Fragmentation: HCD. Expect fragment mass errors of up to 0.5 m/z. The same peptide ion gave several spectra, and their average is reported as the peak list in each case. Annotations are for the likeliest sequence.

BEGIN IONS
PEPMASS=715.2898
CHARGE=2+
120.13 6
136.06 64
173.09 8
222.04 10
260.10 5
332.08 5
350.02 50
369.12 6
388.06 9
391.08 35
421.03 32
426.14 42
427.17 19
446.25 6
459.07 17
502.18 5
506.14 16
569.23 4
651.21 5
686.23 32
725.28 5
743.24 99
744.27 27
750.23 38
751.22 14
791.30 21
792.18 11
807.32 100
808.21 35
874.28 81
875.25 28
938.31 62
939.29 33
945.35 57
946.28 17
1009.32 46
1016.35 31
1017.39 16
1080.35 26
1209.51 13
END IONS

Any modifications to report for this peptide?
Yes. The peptide carries the following: oxidation on M9.

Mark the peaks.
| m/z | ion |
|---|---|
| 391.08 | y3 |
| 506.14 | y4 |
| 750.23 | y6 |
| 807.32 | y7 |
| 938.31 | y8 |
| 1009.32 | y9 |
| 1080.35 | y10 |
| 1209.51 | y11 |
| 350.02 | b3 |
| 421.03 | b4 |
| 332.08 | b3-18 |
| 136.06 | imm(Y) |
| 751.22 | y6+i |
| 808.21 | y7+i |
| 939.29 | y8+i |

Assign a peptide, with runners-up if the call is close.
GYEAAMGPM[+15.9949]DTDR
Match confidence: 98%

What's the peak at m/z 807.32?
m/z 807.32 is y7: the last 7 residues (GPMDTDR), charge 1+.